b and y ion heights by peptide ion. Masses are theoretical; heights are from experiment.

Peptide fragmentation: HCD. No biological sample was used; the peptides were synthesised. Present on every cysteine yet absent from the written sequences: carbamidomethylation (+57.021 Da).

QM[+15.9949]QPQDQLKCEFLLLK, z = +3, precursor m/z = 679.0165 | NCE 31
147.113 , 18 "y1"; 187.144 , 1 "y3²⁺"; 260.197 , 21 "y2"; 276.101 , 22 "b2"; 373.281 , 8 "y3"
404.160 , 5 "b3"; 461.757 , 2 "y7²⁺"; 486.365 , 3 "y4"; 525.804 , 7 "y8²⁺"; 557.271 , 1 "b9²⁺"
629.271 , 3 "b5"; 633.433 , 4 "y5"; 703.889 , 10 "y11²⁺"; 744.298 , 1 "b6"; 762.476 , 4 "y6"
767.919 , 8 "y12²⁺"; 775.342 , 1 "b12²⁺"; 816.445 , 100 "y13²⁺"; 880.474 , 7 "y14²⁺"; 922.507 , 17 "y7"
953.992 , 2 "y15²⁺"; 985.441 , 2 "b8"; 1050.602 , 9 "y8"; 1163.686 , 3 "y9"; 1291.744 , 1 "y10"
1406.771 , 1 "y11"

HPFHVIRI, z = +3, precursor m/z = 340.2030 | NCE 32
235.119 , 58 "b2"; 288.203 , 100 "y2"; 319.211 , 45 "y5²⁺"; 382.187 , 53 "b3"; 401.287 , 94 "y3"
500.355 , 98 "y4"; 637.414 , 67 "y5"; 784.483 , 30 "y6"

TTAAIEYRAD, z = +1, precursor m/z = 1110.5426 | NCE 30
274.140 , 9 "b3"; 345.177 , 48 "b4"; 361.183 , 6 "y3"; 458.261 , 17 "b5"; 524.246 , 100 "y4"
587.304 , 18 "b6"; 906.468 , 63 "b8"; 977.505 , 38 "b9"

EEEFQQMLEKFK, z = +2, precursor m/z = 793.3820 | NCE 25
147.113 , 34 "y1"; 259.092 , 35 "b2"; 294.181 , 63 "y2"; 388.135 , 44 "b3"; 422.276 , 54 "y3"
526.284 , 6 "y8²⁺"; 535.203 , 11 "b4"; 551.319 , 40 "y4"; 599.818 , 48 "y9²⁺"; 663.262 , 13 "b5"
664.339 , 100 "y10²⁺"; 664.403 , 34 "y5"; 728.861 , 31 "y11²⁺"; 791.321 , 15 "b6"; 795.443 , 51 "y6"
922.361 , 14 "b7"; 923.502 , 51 "y7"; 1035.445 , 7 "b8"; 1051.560 , 43 "y8"; 1164.488 , 13 "b9"
1198.629 , 32 "y9"; 1292.583 , 4 "b10"; 1327.672 , 18 "y10"; 1439.651 , 14 "b11"; 1456.714 , 1 "y11"

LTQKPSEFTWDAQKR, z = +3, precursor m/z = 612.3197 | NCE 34
175.119 , 48 "y1"; 215.139 , 27 "b2"; 216.140 , 7 "y3²⁺"; 251.658 , 6 "y4²⁺"; 303.214 , 8 "y2"
309.172 , 10 "y5²⁺"; 402.212 , 19 "y6²⁺"; 431.272 , 13 "y3"; 452.735 , 16 "y7²⁺"; 502.310 , 85 "y4"
526.270 , 12 "y8²⁺"; 590.791 , 7 "y9²⁺"; 617.337 , 100 "y5"; 634.307 , 13 "y10²⁺"; 655.377 , 4 "b6"
667.325 , 5 "b11²⁺"; 682.833 , 71 "y11²⁺"; 746.881 , 30 "y12²⁺"; 784.420 , 16 "b7"; 803.416 , 92 "y6"
810.910 , 8 "y13²⁺"; 861.434 , 12 "y14²⁺"; 904.464 , 38 "y7"; 931.488 , 9 "b8"; 1051.532 , 13 "y8"
1180.575 , 6 "y9"; 1267.607 , 9 "y10"; 1364.659 , 32 "y11"

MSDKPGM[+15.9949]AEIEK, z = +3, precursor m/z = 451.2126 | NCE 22
147.113 , 2 "y1"; 219.080 , 3 "b2"; 276.155 , 1 "y2"; 389.239 , 1 "y3"; 445.718 , 2 "y8²⁺"
482.199 , 1 "b9²⁺"; 509.766 , 6 "y9²⁺"; 567.279 , 17 "y10²⁺"; 589.319 , 1 "y5"; 610.795 , 100 "y11²⁺"
890.429 , 9 "y8"

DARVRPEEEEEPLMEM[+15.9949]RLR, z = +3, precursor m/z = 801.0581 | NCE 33
175.119 , 77 "y1"; 187.071 , 6 "b2"; 288.203 , 24 "y2"; 296.173 , 9 "y4²⁺"; 299.675 , 8 "b5²⁺"
343.172 , 17 "b3"; 412.722 , 15 "b7²⁺"; 444.304 , 11 "y3"; 477.244 , 15 "b8²⁺"; 531.283 , 67 "y8²⁺"
541.765 , 28 "b9²⁺"; 591.340 , 8 "y4"; 595.805 , 35 "y9²⁺"; 598.342 , 11 "b5"; 606.286 , 50 "b10²⁺"
660.326 , 17 "y10²⁺"; 670.807 , 100 "b11²⁺"; 719.334 , 19 "b12²⁺"; 775.876 , 13 "b13²⁺"; 789.369 , 83 "y12²⁺"
824.437 , 10 "b7"; 902.416 , 10 "y14²⁺"; 905.917 , 36 "b15²⁺"; 1061.559 , 14 "y8"; 1082.522 , 10 "b9"

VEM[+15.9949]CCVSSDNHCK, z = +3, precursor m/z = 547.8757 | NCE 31
147.113 , 9 "y1"; 229.118 , 60 "b2"; 307.143 , 23 "y2"; 337.140 , 9 "y5²⁺"; 376.154 , 12 "b3"
380.656 , 14 "y6²⁺"; 424.172 , 37 "y7²⁺"; 473.706 , 6 "y8²⁺"; 553.721 , 20 "y9²⁺"; 558.245 , 17 "y4"
633.737 , 65 "y10²⁺"; 673.272 , 17 "y5"; 696.215 , 15 "b5"; 707.254 , 89 "y11²⁺"; 760.304 , 47 "y6"
771.776 , 59 "y12²⁺"; 847.336 , 100 "y7"; 946.405 , 17 "y8"; 1106.435 , 13 "y9"; 1266.466 , 9 "y10"

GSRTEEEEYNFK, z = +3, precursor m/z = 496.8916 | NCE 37
145.061 , 7 "b2"; 147.113 , 49 "y1"; 266.130 , 4 "b5²⁺"; 286.147 , 4 "y4²⁺"; 294.181 , 100 "y2"
301.162 , 39 "b3"; 330.651 , 2 "b6²⁺"; 402.210 , 26 "b4"; 408.224 , 65 "y3"; 531.252 , 100 "b5"
541.225 , 4 "b9²⁺"; 571.287 , 80 "y4"; 660.295 , 85 "b6"; 700.330 , 41 "y5"; 789.337 , 38 "b7"
829.373 , 17 "y6"; 918.380 , 12 "b8"; 958.415 , 4 "y7"

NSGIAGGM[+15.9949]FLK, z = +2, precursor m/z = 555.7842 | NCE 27
147.113 , 5 "y1"; 202.082 , 53 "b2"; 259.104 , 58 "b3"; 260.197 , 2 "y2"; 370.194 , 2 "y7²⁺"
372.188 , 18 "b4"; 407.265 , 3 "y3"; 426.736 , 2 "y8²⁺"; 443.225 , 6 "b5"; 498.763 , 2 "y10²⁺"
500.246 , 1 "b6"; 554.301 , 1 "y4"; 611.322 , 5 "y5"; 668.344 , 44 "y6"; 739.381 , 100 "y7"
851.372 , 1 "b9"; 852.465 , 10 "y8"; 909.486 , 28 "y9"; 964.456 , 1 "b10"; 996.518 , 2 "y10"

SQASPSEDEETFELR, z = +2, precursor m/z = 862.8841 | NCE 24
175.119 , 4 "y1"; 216.098 , 68 "b2"; 287.135 , 45 "b3"; 288.203 , 8 "y2"; 374.167 , 46 "b4"
417.246 , 7 "y3"; 471.220 , 2 "b5"; 558.252 , 1 "b6"; 564.314 , 6 "y4"; 584.262 , 1 "y9²⁺"
627.778 , 1 "y10²⁺"; 665.362 , 8 "y5"; 676.304 , 73 "y11²⁺"; 687.294 , 2 "b7"; 719.820 , 31 "y12²⁺"
755.339 , 8 "y13²⁺"; 794.404 , 5 "y6"; 802.321 , 1 "b8"; 819.368 , 2 "y14²⁺"; 923.447 , 6 "y7"
931.364 , 1 "b9"; 1038.474 , 12 "y8"; 1060.406 , 1 "b10"; 1161.454 , 1 "b11"; 1167.516 , 6 "y9"
1254.548 , 8 "y10"; 1308.523 , 1 "b12"; 1351.601 , 100 "y11"; 1437.565 , 1 "b13"; 1438.633 , 25 "y12"
1509.670 , 24 "y13"; 1550.649 , 1 "b14"

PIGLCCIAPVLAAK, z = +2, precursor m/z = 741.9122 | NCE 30
147.113 , 32 "y1"; 211.144 , 51 "b2"; 218.150 , 34 "y2"; 268.166 , 84 "b3"; 289.187 , 39 "y3"
381.250 , 49 "b4"; 402.271 , 24 "y4"; 541.280 , 27 "b5"; 551.791 , 20 "y10²⁺"; 598.392 , 82 "y6"
636.844 , 5 "y12²⁺"; 669.429 , 80 "y7"; 693.386 , 15 "y13²⁺"; 701.311 , 21 "b6"; 782.513 , 34 "y8"
814.395 , 26 "b7"; 885.432 , 57 "b8"; 942.544 , 65 "y9"; 1081.553 , 32 "b10"; 1102.575 , 95 "y10"
1194.637 , 11 "b11"; 1215.659 , 18 "y11"; 1265.674 , 4 "b12"; 1272.680 , 100 "y12"; 1336.712 , 5 "b13"
1385.764 , 4 "y13"

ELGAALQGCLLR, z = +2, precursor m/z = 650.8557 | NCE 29
175.119 , 15 "y1"; 243.134 , 13 "b2"; 288.203 , 8 "y2"; 300.155 , 14 "b3"; 371.193 , 8 "b4"
373.703 , 3 "y6²⁺"; 401.287 , 7 "y3"; 430.245 , 7 "y7²⁺"; 442.230 , 14 "b5"; 465.763 , 3 "y8²⁺"
529.792 , 3 "y10²⁺"; 555.314 , 4 "b6"; 561.318 , 7 "y4"; 586.334 , 1 "y11²⁺"; 618.339 , 81 "y5"
683.372 , 1 "b7"; 746.398 , 100 "y6"; 859.482 , 78 "y7"; 930.519 , 70 "y8"; 1001.556 , 13 "y9"
1058.578 , 70 "y10"